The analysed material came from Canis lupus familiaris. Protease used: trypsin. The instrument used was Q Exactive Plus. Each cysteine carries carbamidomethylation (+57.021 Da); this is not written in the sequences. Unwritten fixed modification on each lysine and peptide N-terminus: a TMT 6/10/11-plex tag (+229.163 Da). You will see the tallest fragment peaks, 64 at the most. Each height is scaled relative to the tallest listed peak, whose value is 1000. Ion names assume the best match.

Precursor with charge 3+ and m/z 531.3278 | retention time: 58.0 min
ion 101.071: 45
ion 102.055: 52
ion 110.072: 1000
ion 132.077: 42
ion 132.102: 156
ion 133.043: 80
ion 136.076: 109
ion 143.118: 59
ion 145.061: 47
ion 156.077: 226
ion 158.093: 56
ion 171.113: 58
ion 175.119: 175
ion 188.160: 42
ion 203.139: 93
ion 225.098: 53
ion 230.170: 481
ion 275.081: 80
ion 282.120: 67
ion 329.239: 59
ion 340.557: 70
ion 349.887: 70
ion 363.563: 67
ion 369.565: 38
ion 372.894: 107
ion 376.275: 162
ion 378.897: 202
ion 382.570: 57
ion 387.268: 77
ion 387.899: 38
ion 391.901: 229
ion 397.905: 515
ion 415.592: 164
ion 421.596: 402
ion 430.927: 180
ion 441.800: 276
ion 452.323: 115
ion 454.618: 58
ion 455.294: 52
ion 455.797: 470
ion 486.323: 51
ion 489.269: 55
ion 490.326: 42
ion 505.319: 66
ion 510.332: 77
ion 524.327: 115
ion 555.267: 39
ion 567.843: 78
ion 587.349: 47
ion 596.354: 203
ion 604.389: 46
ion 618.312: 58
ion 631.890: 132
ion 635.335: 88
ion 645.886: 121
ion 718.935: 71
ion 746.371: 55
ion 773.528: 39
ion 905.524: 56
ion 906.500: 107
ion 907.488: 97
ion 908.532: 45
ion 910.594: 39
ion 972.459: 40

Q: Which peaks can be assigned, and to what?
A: 132.102 y(1) +L | 203.139 y(2) +A | 773.528 b(3) +KVS | 387.268 b(3)++ | 910.594 b(4) +H | 455.797 b(4)++ | 524.327 b(5)++ +H | 567.843 b(6)++ +S | 596.354 b(7)++ +G | 645.886 b(8)++ +V | 587.349 b(7)-H2O++ | 282.120 int. HSG | 110.072 immonium H | 230.170 tag ion

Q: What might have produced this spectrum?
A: KVSHHSGVVAL (98%)

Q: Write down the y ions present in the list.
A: y1 and y2.

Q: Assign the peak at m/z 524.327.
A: Identity of m/z 524.327: b(5)++ - the first 5 residues (KVSHH), charge 2+.

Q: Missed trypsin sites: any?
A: Cleavage was missed after K1, for a total of 1.